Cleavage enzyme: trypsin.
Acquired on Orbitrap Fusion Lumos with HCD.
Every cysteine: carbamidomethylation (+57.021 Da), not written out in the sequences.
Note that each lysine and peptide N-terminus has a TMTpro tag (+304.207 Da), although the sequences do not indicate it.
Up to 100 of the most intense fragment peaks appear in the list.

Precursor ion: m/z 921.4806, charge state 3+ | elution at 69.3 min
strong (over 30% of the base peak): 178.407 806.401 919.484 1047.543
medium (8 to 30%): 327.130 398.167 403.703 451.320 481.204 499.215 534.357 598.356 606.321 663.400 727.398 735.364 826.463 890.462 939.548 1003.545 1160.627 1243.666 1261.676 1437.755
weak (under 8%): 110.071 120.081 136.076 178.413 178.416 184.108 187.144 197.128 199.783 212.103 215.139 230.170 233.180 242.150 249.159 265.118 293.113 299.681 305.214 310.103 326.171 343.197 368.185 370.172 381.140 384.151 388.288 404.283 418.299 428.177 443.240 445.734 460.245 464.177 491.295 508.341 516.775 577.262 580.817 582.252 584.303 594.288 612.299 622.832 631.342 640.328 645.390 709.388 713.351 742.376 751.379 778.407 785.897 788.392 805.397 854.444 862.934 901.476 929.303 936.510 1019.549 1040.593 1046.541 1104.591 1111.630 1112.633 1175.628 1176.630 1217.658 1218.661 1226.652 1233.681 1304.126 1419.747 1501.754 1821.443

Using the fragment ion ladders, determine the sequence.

With a charge of 3+, the precursor at m/z 921.4806 amounts to 2761.420 Da as a neutral molecule.

y series, read from the C-terminus, beginning at water plus a proton (19.018):
y1 451.320: +432.302 = K(+304.21)
y2 598.356: +147.036 = M(+15.99)
y3 727.398: +129.042 = E
y4 890.462: +163.064 = Y
y5 1003.545: +113.083 = L/I
y6 1104.591: +101.046 = T
y7 1175.628: +71.037 = A
y ion 1501.754: +326.126 = perhaps Y + Y
From the last y ion to the whole peptide (MH+): 1260.67 = a gap, not read here

In the b series, reading runs from the N-terminus and begins at a proton (1.007):
b1 491.295: +490.288 = W with the terminal +304.21
b2 606.321: +115.026 = D
b3 735.364: +129.043 = E
b4 806.401: +71.037 = A
b5 919.484: +113.083 = L/I
b6 1047.543: +128.059 = Q
b7 1160.627: +113.084 = L/I
b8 1261.676: +101.049 = T

These steps get as far as WDEALQLT[326.126]ATLYEM[+15.9949]K, leaving the gaps open. I and L are not distinguished.

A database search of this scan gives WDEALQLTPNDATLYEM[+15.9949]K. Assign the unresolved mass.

326.126: PND, 326.123 by calculation
Peptide mass: 2761.413 Da (calculated).

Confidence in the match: 0.99
Ions assigned: immonium Y = 136.076, internal PN-CO = 184.108, internal LT-CO = 187.144, internal LT-H2O = 197.128, internal PN = 212.103, internal LT = 215.139, internal LQ = 242.150, internal YE-CO = 265.118, internal YE = 293.113, y2^2 = 299.681, whole tag = 305.214, internal PND = 327.130, internal QLT = 343.197, internal PNDA = 398.167, internal TPND = 428.177, y4^2 = 445.734, y1 = 451.320, b1 = 491.295, internal PNDAT = 499.215, y2-CH4SO = 534.357, y2 = 598.356, b2 = 606.321, internal PNDATL = 612.299, y3-CH4SO = 663.400, y3-H2O = 709.388, y3 = 727.398, b3 = 735.364, y10-H2O^2 = 742.376, y10^2 = 751.379, a4 = 778.407, b4-H2O = 788.392, b4 = 806.401, y4-CH4SO = 826.463, y4 = 890.462, b5-H2O = 901.476, b5 = 919.484, y5-CH4SO = 939.548, y5 = 1003.545, a6 = 1019.549, y6-CH4SO = 1040.593, b6 = 1047.543, y6 = 1104.591, y7-CH4SO = 1111.630, y7-CH4SO 13C = 1112.633, b7 = 1160.627, y7 = 1175.628, y8-CH4SO = 1226.652, a8 = 1233.681, b8-H2O = 1243.666, b8 = 1261.676, y10-CH4SO = 1437.755, y10 = 1501.754